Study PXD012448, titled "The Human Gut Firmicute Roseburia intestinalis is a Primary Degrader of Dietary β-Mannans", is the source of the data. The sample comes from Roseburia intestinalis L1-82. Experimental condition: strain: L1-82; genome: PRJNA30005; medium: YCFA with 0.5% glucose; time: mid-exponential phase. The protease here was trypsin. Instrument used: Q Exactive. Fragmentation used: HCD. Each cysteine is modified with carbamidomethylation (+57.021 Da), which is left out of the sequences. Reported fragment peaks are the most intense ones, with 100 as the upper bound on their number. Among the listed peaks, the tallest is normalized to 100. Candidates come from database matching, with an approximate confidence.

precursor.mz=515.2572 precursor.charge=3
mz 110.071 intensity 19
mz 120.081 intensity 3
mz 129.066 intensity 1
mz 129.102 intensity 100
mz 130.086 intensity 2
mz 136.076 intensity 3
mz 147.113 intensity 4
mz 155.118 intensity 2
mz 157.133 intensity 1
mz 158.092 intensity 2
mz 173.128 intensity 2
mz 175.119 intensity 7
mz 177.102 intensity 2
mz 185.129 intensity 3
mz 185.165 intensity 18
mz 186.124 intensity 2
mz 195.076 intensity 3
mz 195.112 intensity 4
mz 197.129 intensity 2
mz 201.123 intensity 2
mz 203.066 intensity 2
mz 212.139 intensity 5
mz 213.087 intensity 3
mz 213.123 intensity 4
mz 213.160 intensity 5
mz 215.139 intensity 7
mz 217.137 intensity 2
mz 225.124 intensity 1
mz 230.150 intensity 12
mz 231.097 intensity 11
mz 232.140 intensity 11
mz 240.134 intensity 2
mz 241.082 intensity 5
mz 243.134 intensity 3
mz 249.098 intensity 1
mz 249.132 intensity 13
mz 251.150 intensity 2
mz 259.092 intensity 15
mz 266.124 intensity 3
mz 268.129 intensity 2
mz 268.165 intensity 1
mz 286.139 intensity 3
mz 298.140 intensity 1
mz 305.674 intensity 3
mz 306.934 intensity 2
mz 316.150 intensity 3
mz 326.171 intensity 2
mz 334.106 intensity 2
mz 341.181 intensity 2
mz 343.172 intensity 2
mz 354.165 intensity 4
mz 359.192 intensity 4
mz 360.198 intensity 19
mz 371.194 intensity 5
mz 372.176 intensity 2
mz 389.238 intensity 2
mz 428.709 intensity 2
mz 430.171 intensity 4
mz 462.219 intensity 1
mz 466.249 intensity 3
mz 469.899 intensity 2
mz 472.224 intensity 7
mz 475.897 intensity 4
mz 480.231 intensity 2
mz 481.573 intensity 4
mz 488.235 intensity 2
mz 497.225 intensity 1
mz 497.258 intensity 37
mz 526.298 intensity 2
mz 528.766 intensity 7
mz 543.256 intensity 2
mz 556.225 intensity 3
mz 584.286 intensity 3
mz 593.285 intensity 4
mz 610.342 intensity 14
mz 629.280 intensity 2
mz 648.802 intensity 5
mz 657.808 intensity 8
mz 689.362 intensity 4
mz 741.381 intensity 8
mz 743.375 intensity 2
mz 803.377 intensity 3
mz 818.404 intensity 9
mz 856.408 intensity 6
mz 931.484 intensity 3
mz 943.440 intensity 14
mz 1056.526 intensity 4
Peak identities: {"Imm-H": 110.071, "y1-NH3": 158.092, "int. LS-CO": 173.128, "y1": 175.119, "int. LS": 201.123, "int. SD": 203.066, "b2-H2O": 212.139, "b2-NH3": 213.123, "int. EL-CO": 215.139, "int. EL-H2O": 225.124, "b2": 230.150, "int. EE-CO": 231.097, "y2": 232.140, "int. EE-H2O": 241.082, "int. EL": 243.134, "y4^2": 249.132, "int. IH": 251.150, "int. EE": 259.092, "int. HQ": 266.124, "int. LSD-H2O": 298.140, "y5^2": 305.674, "int. LSD": 316.150, "int. SDM": 334.106, "b3-H2O": 341.181, "y3-NH3": 343.172, "int. EEL-H2O": 354.165, "b3": 359.192, "y3": 360.198, "y6^2": 371.194, "int. EEL": 372.176, "y7^2": 428.709, "y8^2": 472.224, "y4-NH3": 480.231, "y12^3": 481.573, "b4": 488.235, "y4": 497.258, "y9^2": 528.766, "b5-NH3": 584.286, "y10^2": 593.285, "y5": 610.342, "y11-H2O^2": 648.802, "y11^2": 657.808, "y6": 741.381, "b7": 803.377, "y7": 856.408, "y8": 943.440, "y9": 1056.526}
Candidate: TKEELSDMIHQGR (near certain)
Calculated mass: 1542.7460 Da | Precursor error: +2.4 ppm | Backbone bonds with an ion: 12 of 12 | Observed mass: 1542.750 Da
Looks chimeric with: VLEYHIEK (2+), giving y1 147.113, b2 213.160, y3 389.238, y4 526.298, y5 689.362, y6 818.404, y7 931.484